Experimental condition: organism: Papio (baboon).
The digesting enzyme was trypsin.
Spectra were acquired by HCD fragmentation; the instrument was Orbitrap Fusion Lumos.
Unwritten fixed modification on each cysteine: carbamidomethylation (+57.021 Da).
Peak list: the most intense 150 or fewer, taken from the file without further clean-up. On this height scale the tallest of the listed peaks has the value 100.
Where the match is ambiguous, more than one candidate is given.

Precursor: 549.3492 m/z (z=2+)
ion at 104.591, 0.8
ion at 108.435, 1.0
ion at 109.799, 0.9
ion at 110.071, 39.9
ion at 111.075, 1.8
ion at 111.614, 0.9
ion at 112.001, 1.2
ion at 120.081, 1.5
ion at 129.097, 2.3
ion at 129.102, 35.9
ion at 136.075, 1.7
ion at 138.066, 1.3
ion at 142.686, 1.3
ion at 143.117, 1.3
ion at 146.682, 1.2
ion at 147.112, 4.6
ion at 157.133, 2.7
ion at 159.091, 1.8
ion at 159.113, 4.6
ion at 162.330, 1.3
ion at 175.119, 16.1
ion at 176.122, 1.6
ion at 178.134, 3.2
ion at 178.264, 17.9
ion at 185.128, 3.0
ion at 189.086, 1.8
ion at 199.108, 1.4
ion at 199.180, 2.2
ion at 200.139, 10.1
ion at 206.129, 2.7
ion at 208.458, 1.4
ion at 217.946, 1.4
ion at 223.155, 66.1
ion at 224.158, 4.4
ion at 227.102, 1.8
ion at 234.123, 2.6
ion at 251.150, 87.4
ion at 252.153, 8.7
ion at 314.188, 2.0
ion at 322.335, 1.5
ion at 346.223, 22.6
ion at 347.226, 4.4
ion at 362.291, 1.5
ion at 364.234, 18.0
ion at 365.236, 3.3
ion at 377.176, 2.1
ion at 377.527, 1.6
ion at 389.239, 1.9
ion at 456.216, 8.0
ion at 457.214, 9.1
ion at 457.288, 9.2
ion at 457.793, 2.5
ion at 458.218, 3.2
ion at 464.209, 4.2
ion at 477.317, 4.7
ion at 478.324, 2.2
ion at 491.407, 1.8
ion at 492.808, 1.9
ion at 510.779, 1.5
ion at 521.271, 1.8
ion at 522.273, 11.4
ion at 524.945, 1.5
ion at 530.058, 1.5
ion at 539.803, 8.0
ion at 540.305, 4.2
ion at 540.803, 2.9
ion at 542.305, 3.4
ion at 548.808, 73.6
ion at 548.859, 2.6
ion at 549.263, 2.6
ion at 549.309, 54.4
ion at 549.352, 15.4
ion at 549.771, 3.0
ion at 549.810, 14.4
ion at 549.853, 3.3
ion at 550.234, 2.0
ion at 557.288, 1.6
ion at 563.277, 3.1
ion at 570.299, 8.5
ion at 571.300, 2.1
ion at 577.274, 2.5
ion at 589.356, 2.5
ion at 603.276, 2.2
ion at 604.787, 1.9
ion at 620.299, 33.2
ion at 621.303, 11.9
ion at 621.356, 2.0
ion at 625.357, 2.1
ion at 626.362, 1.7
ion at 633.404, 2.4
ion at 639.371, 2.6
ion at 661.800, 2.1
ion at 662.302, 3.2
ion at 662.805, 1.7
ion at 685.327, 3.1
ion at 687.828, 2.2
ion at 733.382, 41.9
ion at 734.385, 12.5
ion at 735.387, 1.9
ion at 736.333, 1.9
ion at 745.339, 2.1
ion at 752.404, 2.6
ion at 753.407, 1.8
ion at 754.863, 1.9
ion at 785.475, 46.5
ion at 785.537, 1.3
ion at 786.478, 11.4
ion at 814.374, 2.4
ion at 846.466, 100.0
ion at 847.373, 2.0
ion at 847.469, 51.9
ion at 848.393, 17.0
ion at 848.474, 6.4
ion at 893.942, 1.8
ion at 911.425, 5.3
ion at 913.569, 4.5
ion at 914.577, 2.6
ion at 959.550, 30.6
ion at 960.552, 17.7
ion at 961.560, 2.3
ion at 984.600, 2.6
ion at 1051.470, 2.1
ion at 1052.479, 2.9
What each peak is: 129.102: y1-H2O, 147.112: y1, 157.133: a2, 185.128: b2, 389.239: y3, 457.288: y8^2+, 457.793: y8^2+ 13C, 492.808: y9^2+, 549.352: precursor^2+, 549.853: precursor^2+ 13C, 589.356: y5, 785.475: y7, 786.478: y7 13C, 913.569: y8, 914.577: y8 13C, 984.600: y9
Candidate sequences:
- IAKPVSLLEK | 90%
Elemental formula: C51H92N12O14
Monoisotopic mass: 1096.6856 Da
Error: -1.6 ppm
Intensity explained: 13%
Cleavages seen: 6 of 9
Protein match: Bridging integrator 1 (BIN1, A0A2I3N379)
Residues: 171-180
Precursor neutral mass: 1096.684 Da
Apparently also in the isolation window: HLLIGVSSDR (2+, m/z 548.81): 175.119: y1, 251.150: b2, 364.234: b3, 377.176: y3, 464.209: y4, 477.317: b4, 563.277: y5, 620.299: y6, 633.404: b6, 733.382: y7, 846.466: y8, 959.550: y9